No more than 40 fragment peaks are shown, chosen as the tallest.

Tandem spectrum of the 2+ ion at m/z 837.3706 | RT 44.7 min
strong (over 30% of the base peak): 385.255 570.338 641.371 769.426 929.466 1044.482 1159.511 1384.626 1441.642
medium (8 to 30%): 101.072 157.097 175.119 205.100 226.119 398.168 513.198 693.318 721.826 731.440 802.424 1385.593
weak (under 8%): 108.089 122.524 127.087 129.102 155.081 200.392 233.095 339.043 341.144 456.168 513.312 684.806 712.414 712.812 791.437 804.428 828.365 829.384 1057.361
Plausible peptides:
#1 TMGPQDDC(+57.02)GAAGQPLR (secure)
Mods: carbamidomethylation on C8 | Bond coverage: 12 of 15 | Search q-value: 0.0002 | Neutral mass: 1672.727 Da | Stretches of unproven order: T1-M2, P4-Q5, P14-L15
Identified fragments:
- y1+, 175.119
- y3+, 385.255
- y4+, 513.312
- y5+, 570.338
- y6+, 641.371
- y7+, 712.414
- y8+, 769.426
- y9+, 929.466
- y10+, 1044.482
- y11+, 1159.511
- y13+, 1384.626
- y14+, 1441.642
- b2+, 233.095
- y14-NH3++, 712.812
- a2+, 205.100
- parent-H2O++, 828.365
- internal-GP-CO, 127.087
- internal-GP, 155.081
- internal-PQ, 226.119
- internal-PQD, 341.144
- internal-GPQD, 398.168
- internal-PQDD, 456.168
- immonium Q, 101.072

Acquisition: The sample under study is from Drosophila melanogaster. Sample conditions: strain: w1118; material: sperm from seminal vesicles; time: 7 days old; medium: cornmeal medium. Protease used: trypsin. Mass spectrometer used: Q Exactive.